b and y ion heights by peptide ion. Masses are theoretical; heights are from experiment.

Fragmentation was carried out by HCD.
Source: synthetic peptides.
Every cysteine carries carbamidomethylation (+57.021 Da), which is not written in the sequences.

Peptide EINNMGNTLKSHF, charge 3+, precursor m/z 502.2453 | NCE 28
166.086 14.7 <y1>
243.134 15.0 <b2>
303.145 13.4 <y2>
316.182 1.9 <y5^2>
357.177 1.9 <b3>
366.706 8.2 <y6^2>
390.177 32.5 <y3>
423.727 10.1 <y7^2>
452.238 100.0 <y8^2>
517.758 65.4 <y9^2>
518.272 59.2 <y4>
574.779 39.1 <y10^2>
631.356 16.9 <y5>
631.801 74.9 <y11^2>
688.343 4.8 <y12^2>
732.404 13.0 <y6>
846.447 8.4 <y7>
903.468 32.6 <y8>
1034.509 9.3 <y9>

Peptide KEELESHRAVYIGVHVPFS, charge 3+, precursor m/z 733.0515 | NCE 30
106.050 1.3 <y1>
253.118 16.2 <y2>
258.145 2.8 <b2>
350.171 100.0 <y3>
387.187 2.8 <b3>
449.239 7.8 <y4>
586.298 2.7 <y5>
590.309 6.3 <b10^2>
671.841 6.8 <b11^2>
728.383 9.9 <b12^2>
756.894 33.5 <b13^2>
806.428 67.2 <b14^2>
874.958 80.7 <b15^2>
924.492 37.9 <b16^2>
1035.026 6.0 <y18^2>
1179.612 3.6 <b10>

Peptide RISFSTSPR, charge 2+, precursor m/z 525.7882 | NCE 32
175.119 33.3 <y1>
270.192 3.2 <b2>
272.172 20.1 <y2>
357.224 3.8 <b3>
359.204 7.0 <y3>
460.251 7.8 <y4>
547.283 15.0 <y5>
591.325 13.8 <b5>
692.373 24.5 <b6>
694.352 15.3 <y6>
779.405 100.0 <b7>
781.384 79.2 <y7>
876.457 5.8 <b8>
894.468 86.9 <y8>